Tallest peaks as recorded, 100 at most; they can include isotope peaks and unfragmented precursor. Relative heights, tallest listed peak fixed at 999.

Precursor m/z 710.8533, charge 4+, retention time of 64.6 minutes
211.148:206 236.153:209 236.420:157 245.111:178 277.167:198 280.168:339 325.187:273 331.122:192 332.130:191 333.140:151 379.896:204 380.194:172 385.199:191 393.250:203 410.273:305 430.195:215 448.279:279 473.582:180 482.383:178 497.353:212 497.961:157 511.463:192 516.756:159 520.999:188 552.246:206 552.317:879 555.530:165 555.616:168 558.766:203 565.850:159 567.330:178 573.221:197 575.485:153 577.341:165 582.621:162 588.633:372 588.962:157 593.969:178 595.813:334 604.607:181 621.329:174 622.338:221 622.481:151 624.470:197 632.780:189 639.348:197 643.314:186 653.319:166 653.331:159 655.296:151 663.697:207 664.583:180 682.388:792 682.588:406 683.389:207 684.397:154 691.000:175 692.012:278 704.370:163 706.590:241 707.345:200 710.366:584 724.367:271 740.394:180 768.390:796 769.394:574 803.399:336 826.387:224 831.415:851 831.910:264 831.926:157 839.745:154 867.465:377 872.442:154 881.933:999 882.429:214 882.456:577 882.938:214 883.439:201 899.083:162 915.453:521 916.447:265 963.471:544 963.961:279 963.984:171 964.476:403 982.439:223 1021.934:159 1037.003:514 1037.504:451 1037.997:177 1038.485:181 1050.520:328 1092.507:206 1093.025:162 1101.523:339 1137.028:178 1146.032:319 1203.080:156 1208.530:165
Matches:
- [Carbamidomethyl]-GPLINSEFYTGWLDHWGQPHSTIK	leaning, 70%
- other	doubtful, 30%
Fragment annotation: b3 (325.187); y4 (448.279); y12+++ (473.582); b5 (552.317); y5-H2O (567.330); y10++ (595.813); b6-H2O (621.329); b6 (639.348); y11++ (653.319); y6 (682.388); y6 iso1 (683.389); y6 iso2 (684.397); precursor-NH3++++ (706.590); a7 (740.394); b7 (768.390); b7 iso1 (769.394); y14++ (831.415); y14++ iso1 (831.910); y8 (867.465); y15++ (881.933); y15++ iso1 (882.429); y15++ iso2 (882.938); y15++ iso3 (883.439); b8 (915.453); y16++ (963.471); y17++ (1037.003); y17++ iso1 (1037.504); y17++ iso2 (1037.997); y18-H2O++ (1092.507); y18-NH3++ (1093.025); y18++ (1101.523)

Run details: The sample was sourced from Homo sapiens. Sample details: strain: FreeStyle 293-F; material: cells; treatment: vehicle (DMSO); time: 10 min. The proteins underwent trypsin digestion.